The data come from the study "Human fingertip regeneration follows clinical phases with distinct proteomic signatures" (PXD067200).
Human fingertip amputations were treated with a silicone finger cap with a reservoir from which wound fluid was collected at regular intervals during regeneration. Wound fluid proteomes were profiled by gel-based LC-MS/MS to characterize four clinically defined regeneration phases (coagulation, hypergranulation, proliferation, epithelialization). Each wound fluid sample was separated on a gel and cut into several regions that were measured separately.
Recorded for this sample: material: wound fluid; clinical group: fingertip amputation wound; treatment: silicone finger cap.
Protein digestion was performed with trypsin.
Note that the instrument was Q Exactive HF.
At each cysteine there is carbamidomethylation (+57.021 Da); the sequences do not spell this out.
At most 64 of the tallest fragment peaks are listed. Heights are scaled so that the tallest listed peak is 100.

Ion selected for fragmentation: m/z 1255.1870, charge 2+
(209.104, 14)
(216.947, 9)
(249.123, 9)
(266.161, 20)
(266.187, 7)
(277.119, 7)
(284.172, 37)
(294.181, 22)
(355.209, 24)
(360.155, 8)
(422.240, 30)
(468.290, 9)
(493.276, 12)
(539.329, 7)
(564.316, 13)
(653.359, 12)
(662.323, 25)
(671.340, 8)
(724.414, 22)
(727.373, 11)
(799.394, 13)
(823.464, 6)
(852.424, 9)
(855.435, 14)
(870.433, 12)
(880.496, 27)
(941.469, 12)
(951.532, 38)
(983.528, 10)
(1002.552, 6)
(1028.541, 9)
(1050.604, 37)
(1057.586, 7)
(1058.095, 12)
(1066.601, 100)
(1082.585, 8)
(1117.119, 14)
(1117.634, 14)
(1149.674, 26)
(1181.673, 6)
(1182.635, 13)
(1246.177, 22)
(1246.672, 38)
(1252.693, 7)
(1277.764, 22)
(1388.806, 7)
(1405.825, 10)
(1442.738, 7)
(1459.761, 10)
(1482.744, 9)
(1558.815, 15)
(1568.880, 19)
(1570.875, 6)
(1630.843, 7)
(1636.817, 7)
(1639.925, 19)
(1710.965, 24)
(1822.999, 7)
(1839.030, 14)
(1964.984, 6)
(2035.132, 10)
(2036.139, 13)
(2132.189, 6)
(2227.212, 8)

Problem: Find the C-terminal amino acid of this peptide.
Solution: Lysine, i.e. K.

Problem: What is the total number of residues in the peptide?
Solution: It contains 24 residues.

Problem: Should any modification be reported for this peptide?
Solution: The answer is no.

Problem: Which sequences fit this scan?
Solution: EFTPPVQAAYQKVVAGVANALAHK
Assignment confidence: high

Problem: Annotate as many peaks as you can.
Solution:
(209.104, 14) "AH internal"
(216.947, 9) "unknown"
(249.123, 9) "a2"
(266.161, 20) "y2-18"
(266.187, 7) "unknown"
(277.119, 7) "b2"
(284.172, 37) "y2"
(294.181, 22) "PPV internal"
(355.209, 24) "y3"
(360.155, 8) "b3-18"
(422.240, 30) "PPVQ internal"
(468.290, 9) "y4"
(493.276, 12) "PPVQA internal"
(539.329, 7) "y5"
(564.316, 13) "PPVQAA internal"
(653.359, 12) "unknown"
(662.323, 25) "unknown"
(671.340, 8) "b6"
(724.414, 22) "y7"
(727.373, 11) "unknown"
(799.394, 13) "b7"
(823.464, 6) "y8"
(852.424, 9) "b8-18"
(855.435, 14) "unknown"
(870.433, 12) "b8"
(880.496, 27) "y9"
(941.469, 12) "b9"
(951.532, 38) "y10"
(983.528, 10) "unknown"
(1002.552, 6) "unknown"
(1028.541, 9) "unknown"
(1050.604, 37) "y11"
(1057.586, 7) "unknown"
(1058.095, 12) "y21-17^2"
(1066.601, 100) "y21^2"
(1082.585, 8) "unknown"
(1117.119, 14) "y22^2"
(1117.634, 14) "unknown"
(1149.674, 26) "y12"
(1181.673, 6) "y23-18^2"
(1182.635, 13) "unknown"
(1246.177, 22) "precursor-18^2"
(1246.672, 38) "precursor-17^2"
(1252.693, 7) "unknown"
(1277.764, 22) "y13"
(1388.806, 7) "y14-17"
(1405.825, 10) "y14"
(1442.738, 7) "b13-17"
(1459.761, 10) "b13"
(1482.744, 9) "unknown"
(1558.815, 15) "b14"
(1568.880, 19) "y15"
(1570.875, 6) "unknown"
(1630.843, 7) "unknown"
(1636.817, 7) "unknown"
(1639.925, 19) "y16"
(1710.965, 24) "y17"
(1822.999, 7) "unknown"
(1839.030, 14) "y18"
(1964.984, 6) "unknown"
(2035.132, 10) "y20"
(2036.139, 13) "y20+i"
(2132.189, 6) "y21"
(2227.212, 8) "unknown"

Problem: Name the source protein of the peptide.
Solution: Hemoglobin subunit beta (HBB, P68871), residues 122 to 145.

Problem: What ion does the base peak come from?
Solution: The ion y21^2 gives the peak at m/z 1066.601; it corresponds to the last 21 residues (PPVQAAYQKVVAGVANALAHK), charge 2+.

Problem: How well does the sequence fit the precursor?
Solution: We calculate m/z 1255.1817, so the error is +4.2 ppm.